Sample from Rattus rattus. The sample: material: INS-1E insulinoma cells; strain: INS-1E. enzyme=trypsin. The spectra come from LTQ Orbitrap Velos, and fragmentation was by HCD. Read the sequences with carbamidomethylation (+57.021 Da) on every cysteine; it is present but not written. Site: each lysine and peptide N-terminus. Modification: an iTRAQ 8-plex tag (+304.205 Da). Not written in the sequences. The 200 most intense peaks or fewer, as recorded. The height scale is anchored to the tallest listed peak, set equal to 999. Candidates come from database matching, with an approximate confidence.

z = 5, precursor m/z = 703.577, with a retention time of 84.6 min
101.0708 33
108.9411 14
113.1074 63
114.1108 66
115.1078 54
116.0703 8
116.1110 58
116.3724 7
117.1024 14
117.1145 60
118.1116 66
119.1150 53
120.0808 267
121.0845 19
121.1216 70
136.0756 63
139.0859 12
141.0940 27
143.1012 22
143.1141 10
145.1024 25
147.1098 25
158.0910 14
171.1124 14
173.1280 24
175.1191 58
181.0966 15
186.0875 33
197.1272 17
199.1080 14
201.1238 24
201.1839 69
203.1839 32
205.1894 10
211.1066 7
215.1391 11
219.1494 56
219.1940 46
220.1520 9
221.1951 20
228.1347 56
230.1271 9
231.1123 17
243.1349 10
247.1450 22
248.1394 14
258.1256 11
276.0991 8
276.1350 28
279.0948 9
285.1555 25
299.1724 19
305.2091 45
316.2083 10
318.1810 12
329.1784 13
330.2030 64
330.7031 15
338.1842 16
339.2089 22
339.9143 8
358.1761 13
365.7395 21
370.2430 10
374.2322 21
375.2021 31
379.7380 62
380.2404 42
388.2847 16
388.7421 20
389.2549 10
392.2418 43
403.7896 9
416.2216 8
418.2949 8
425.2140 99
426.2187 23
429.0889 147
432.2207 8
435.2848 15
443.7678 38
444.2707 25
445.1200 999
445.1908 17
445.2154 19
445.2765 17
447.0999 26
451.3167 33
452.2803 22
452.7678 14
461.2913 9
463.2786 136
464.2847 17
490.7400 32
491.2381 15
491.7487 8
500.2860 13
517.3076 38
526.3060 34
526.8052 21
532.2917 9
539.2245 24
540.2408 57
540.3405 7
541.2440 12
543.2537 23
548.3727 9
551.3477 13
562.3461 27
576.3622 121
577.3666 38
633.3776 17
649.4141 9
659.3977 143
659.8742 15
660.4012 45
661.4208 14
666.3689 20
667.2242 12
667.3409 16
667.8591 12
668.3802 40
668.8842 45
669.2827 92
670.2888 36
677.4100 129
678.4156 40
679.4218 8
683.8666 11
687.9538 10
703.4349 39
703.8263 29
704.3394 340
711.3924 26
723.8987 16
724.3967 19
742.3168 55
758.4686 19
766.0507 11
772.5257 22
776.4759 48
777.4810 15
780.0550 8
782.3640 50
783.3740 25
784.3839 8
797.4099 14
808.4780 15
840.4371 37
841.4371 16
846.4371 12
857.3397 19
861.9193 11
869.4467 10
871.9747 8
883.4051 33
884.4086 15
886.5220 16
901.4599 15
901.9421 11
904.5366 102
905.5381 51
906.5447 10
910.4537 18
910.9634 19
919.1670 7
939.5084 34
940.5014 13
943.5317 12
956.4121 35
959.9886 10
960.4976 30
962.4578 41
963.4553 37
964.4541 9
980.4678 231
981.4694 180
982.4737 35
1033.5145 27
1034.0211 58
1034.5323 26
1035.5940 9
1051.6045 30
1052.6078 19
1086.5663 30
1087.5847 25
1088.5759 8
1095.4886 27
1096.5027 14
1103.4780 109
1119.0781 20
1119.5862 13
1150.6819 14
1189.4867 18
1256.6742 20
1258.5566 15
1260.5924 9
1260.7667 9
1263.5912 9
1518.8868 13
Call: SALTVQFVQGIFVEKYDPTIEDSYR (firm, 99%)
PTMs: only the fixed ones
Chemical formula: C147[13C]14H249N37[15N]2O48
Monoisotopic mass: 3512.8653 Da
Measured neutral mass: 3512.849 Da
Ion assignments: 980.4678 y8, 981.4694 y8 M+1, 659.3977 b4-H2O, 463.2786 b2, 677.4100 b4, 576.3622 b3, 904.5366 b6, 425.2140 y3, 669.2827 y5, 121.1216 reporter, 114.1108 reporter, 118.1116 reporter, 113.1074 reporter, 136.0756 imm. Y, 117.1145 reporter, 1034.0211 y14^2 M+1, 175.1191 y1, 116.1110 reporter, 540.2408 y4, 115.1078 reporter, 119.1150 reporter, 905.5381 b6 M+1, 782.3640 y6, 776.4759 b5, 660.4012 b4-H2O M+1, 305.2091 cleaved tag, 392.2418 b1, 962.4578 y8-H2O, 678.4156 b4 M+1, 577.3666 b3 M+1, 840.4371 EKYD internal, 963.4553 y8-H2O M+1, 670.2888 y5 M+1, 982.4737 y8 M+2, 883.4051 y7, 101.0708 imm. Q, 490.7400 y8^2, 375.2021 VQF internal, 1051.6045 b7, 1095.4886 y9, 1033.5145 y14^2, 1034.5323 y14^2 M+2, 711.3924 KYD internal, 285.1555 VQG internal, 783.3740 y6 M+1, 426.2187 y3 M+1, 299.1724 QGI internal, 758.4686 b5-H2O, 910.9634 y12^2 M+1, 1052.6078 b7 M+1, 910.4537 y12^2, 445.1908 IEDS internal, 464.2847 b2 M+1, 841.4371 EKYD internal M+1, 886.5220 b6-H2O, 338.1842 y2, 777.4810 b5 M+1, 491.2381 y8^2 M+1, 808.4780 FVEK internal, 901.4599 y12-H2O^2, 435.2848 a2, 884.4086 y7 M+1, 1258.5566 y10, 117.1024 reporter, 1150.6819 b8, 661.4208 VEK internal, 158.0910 y1-NH3, 1096.5027 y9 M+1, 329.1784 TVQ internal, 318.1810 GIF internal, 541.2440 y4 M+1, 901.9421 y12-NH3^2, 959.9886 y13^2, 906.5447 b6 M+2, 649.4141 a4, 548.3727 a3, 964.4541 y8-H2O M+2, 432.2207 FVQG internal, 679.4218 b4 M+2, 784.3839 y6 M+2